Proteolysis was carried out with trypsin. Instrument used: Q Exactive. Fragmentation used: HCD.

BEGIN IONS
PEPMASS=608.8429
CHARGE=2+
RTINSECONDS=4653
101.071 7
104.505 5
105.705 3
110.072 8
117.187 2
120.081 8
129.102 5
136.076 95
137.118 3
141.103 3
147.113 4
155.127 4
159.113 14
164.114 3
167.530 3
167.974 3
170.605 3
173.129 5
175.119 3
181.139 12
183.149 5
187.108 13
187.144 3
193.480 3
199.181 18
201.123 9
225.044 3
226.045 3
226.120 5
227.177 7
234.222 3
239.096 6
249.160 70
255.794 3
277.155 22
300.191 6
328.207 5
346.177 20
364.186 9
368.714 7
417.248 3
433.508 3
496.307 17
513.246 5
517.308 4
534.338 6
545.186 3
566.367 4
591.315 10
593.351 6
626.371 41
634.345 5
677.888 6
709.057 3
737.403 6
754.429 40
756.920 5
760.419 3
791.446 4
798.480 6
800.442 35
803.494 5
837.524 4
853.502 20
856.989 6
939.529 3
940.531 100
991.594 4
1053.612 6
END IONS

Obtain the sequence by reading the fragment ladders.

Neutral mass 1215.671 Da (precursor m/z 608.8429, 2+).

y series (read from the C-terminus; start 19.018, water plus a proton):
y1 181.139: +162.121 = R(+6.02)
y2 328.207: +147.068 = F
y 626.371: +298.164 = a gap that this step does not resolve
y 754.429: +128.058 = Q
y 853.502: +99.073 = V
y 940.531: +87.029 = S
y 1053.612: +113.081 = L/I
Subtracting the last y ion from MH+: 163.07 = Y

b-ion ladder, read starting at the N-terminus, from a single proton (1.007):
b2 277.155: +276.148 = a gap that fits L/I + Y (order open)
b3 364.186: +87.031 = S
b5 591.315: +227.129 = a gap that fits A + R, or L/I + N, or Q + V (order open)

The steps fix YLSVQ[298.164]FR(+6.02), where a mass stands for residues that they leave open. I and L are not distinguished.

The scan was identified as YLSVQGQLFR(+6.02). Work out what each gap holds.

GQL weighs 298.164, for the gap of 298.164.
Its calculated mass is 1215.671 Da, and the precursor gives 1215.671.

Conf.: 99%
Ion assignments: 101.071 [imm(Q)], 120.081 [imm(F)], 136.076 [imm(Y)], 159.113 [int(SV-28)], 164.114 [y1-17], 173.129 [int(LS-28)], 181.139 [y1], 187.108 [int(SV)], 201.123 [int(LS)], 249.160 [a2], 277.155 [b2], 300.191 [int(LSV)], 328.207 [y2], 346.177 [b3-18], 364.186 [b3], 591.315 [b5], 626.371 [y5], 737.403 [y6-17], 754.429 [y6], 853.502 [y7], 940.531 [y8], 1053.612 [y9]